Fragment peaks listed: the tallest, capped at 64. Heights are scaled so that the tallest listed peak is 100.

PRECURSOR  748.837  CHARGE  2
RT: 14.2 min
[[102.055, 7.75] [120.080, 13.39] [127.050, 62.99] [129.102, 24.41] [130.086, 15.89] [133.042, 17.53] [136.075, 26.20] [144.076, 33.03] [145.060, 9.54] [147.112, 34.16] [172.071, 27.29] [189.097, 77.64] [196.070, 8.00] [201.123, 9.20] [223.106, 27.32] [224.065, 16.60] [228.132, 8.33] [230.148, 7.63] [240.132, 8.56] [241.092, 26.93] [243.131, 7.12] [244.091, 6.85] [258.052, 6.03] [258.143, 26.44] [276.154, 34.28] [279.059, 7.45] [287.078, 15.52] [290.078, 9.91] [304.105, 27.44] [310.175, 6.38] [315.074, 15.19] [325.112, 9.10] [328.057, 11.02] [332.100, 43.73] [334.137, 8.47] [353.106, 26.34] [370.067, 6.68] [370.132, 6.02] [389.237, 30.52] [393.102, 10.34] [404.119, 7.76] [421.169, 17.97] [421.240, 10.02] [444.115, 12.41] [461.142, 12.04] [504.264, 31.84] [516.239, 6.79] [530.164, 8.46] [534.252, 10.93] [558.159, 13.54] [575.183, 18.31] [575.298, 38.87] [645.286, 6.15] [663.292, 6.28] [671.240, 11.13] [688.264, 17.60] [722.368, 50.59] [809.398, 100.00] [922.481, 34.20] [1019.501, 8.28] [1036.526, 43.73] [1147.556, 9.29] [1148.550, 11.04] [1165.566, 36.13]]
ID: (+57.02)-NC(+57.02)ENLSFADIEK - 0.65; alternatively something unlisted - 0.35
Assignments: 147.112 (y1), 276.154 (y2), 389.237 (y3), 504.264 (y4), 575.298 (y5), 722.368 (y6), 809.398 (y7), 922.481 (y8), 1036.526 (y9), 1165.566 (y10), 172.071 (b1), 332.100 (b2), 461.142 (b3), 575.183 (b4), 688.264 (b5), 129.102 (y1-H2O), 130.086 (y1-NH3), 258.143 (y2-H2O), 1019.501 (y9-NH3), 1147.556 (y10-H2O), 1148.550 (y10-NH3), 315.074 (b2-NH3), 444.115 (b3-NH3), 558.159 (b4-NH3), 671.240 (b5-NH3), 144.076 (a1), 304.105 (a2), 201.123 (int. LS), 228.132 (int. NL), 243.131 (int. IE), 244.091 (int. EN), 290.078 (int. C(+57.02)E), 334.137 (int. FAD), 404.119 (int. C(+57.02)EN), 421.169 (int. SFAD), 102.055 (imm E), 120.080 (imm F), 133.042 (imm C(cam))

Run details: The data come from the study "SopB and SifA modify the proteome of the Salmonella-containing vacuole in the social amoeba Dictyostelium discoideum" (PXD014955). The study's record names Dictyostelium discoideum and Salmonella enterica subsp. enterica serovar Typhimurium str. 14028S. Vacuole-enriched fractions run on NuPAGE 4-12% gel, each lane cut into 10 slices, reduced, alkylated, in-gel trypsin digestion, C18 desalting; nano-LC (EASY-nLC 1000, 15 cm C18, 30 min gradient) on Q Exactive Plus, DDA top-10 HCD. Sample conditions: fraction: gel slice 6. Protease: trypsin. Fragmented by HCD.